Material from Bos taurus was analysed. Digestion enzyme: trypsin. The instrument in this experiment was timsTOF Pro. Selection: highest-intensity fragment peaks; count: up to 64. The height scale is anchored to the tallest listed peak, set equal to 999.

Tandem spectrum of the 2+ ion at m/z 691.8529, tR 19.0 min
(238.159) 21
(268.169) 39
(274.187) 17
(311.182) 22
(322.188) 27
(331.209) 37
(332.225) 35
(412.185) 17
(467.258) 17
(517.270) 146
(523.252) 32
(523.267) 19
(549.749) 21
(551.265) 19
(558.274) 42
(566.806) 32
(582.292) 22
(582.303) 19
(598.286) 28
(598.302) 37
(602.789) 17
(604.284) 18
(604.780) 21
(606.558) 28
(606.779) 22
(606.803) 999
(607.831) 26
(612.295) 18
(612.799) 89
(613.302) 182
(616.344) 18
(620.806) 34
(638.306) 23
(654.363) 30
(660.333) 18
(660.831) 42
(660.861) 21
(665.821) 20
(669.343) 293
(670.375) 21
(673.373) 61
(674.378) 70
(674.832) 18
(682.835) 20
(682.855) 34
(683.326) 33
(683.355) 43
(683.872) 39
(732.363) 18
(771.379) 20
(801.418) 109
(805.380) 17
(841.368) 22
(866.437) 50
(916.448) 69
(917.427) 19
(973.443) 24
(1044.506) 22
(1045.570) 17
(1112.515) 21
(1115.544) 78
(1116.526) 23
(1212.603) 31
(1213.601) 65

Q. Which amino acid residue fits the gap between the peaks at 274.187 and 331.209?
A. That is a gap of 57.022, so it matches glycine (G) (residue mass 57.021).

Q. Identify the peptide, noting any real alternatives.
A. (cam)-LPAQDQGVGEGVR (fairly confident)

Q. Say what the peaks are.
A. 268.169 = b2+ | 274.187 = y2+ | 331.209 = y3+ | 412.185 = internal-PAQD | 467.258 = b4+ | 517.270 = y5+ | 558.274 = y11++ | 582.292 = b5+ | 598.286 = y12-NH3++ | 606.803 = y12++ | 616.344 = y6+ | 673.373 = y7+ | 682.855 = prec-H2O++ | 683.355 = prec-NH3++ | 801.418 = y8+ | 866.437 = b8+ | 916.448 = y9+ | 1044.506 = y10+ | 1115.544 = y11+ | 1212.603 = y12+

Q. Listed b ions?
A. b2, b4, b5 and b8.

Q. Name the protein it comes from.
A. Elastase, neutrophil expressed (ELANE, G3MWP1), residues 138 to 150.

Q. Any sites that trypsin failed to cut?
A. No.

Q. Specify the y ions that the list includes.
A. y2, y3, y5, y6, y7, y8, y9, y10, y11 and y12.